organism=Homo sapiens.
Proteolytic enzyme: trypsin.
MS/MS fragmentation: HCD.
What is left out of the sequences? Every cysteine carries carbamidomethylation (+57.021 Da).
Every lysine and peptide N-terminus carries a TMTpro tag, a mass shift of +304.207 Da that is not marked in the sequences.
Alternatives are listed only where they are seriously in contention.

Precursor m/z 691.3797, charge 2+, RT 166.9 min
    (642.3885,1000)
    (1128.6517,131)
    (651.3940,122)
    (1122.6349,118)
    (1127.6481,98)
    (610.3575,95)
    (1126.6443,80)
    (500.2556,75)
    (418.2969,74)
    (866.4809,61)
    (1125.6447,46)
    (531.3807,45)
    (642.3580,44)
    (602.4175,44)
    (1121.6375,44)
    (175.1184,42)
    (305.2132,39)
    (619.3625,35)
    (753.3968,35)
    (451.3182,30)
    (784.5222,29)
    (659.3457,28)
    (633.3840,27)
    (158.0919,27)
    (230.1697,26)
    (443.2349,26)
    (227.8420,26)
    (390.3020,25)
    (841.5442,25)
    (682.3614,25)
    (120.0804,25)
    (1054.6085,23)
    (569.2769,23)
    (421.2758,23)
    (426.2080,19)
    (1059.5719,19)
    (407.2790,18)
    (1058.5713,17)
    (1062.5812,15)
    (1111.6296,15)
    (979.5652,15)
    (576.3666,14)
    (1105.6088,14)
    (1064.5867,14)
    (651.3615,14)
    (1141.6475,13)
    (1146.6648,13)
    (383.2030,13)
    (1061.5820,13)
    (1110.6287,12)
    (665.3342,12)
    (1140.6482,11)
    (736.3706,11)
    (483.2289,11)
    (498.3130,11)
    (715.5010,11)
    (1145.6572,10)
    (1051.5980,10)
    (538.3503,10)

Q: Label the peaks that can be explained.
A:
y(1) +R	175.1184
y(5)	443.2349
y(6) +G	500.2556
b(1) +L	418.2969
b(2) +L	531.3807
b(3) +A	602.4175
b(4) +L	715.5010
y(1)-17	158.0919
y(5)-17	426.2080
y(6)-17	483.2289
y(7)-98	569.2769
y(9)-98	753.3968
y(10)-98	866.4809
b(5)-98	784.5222
b(6)-98	841.5442
a(1)	390.3020
precursor-98^2+	642.3885
intact tag	305.2132

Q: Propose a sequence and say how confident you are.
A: LLALS(ph)GPGGGR
Match confidence: 0.99